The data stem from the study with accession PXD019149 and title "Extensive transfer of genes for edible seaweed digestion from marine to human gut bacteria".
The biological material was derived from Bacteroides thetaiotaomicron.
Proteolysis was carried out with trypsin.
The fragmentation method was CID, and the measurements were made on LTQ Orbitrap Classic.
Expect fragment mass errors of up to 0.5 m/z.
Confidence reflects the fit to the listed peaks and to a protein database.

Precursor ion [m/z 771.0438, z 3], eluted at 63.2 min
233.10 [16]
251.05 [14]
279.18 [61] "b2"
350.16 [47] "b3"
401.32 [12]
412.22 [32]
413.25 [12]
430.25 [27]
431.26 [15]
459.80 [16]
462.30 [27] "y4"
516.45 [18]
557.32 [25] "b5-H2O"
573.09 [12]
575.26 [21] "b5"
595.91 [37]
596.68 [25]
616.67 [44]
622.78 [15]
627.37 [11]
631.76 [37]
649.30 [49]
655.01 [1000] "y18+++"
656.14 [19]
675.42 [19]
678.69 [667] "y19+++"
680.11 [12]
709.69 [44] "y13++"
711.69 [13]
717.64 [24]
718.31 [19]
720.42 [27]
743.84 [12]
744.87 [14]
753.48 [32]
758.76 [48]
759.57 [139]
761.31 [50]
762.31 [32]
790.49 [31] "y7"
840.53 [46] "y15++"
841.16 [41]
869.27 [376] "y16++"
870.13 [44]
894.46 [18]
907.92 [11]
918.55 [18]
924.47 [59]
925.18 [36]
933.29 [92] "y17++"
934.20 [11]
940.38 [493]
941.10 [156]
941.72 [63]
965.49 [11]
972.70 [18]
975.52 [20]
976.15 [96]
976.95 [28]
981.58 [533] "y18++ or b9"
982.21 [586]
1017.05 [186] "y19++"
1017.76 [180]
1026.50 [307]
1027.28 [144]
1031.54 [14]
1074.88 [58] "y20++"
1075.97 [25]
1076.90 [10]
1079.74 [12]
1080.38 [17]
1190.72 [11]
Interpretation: YDAPQGFDSVSLLKDNVASER
How sure: 0.99
Modified residues: none
Theoretical neutral mass: 2310.1128 Da
Mass error: -1.4 ppm
Matched intensity: 49%
Protein: Ferritin (BatF92_03190, A0A0P0EWR5)
Residues: 95-115
Species: Bacteroides thetaiotaomicron
Neutral mass: 2310.110 Da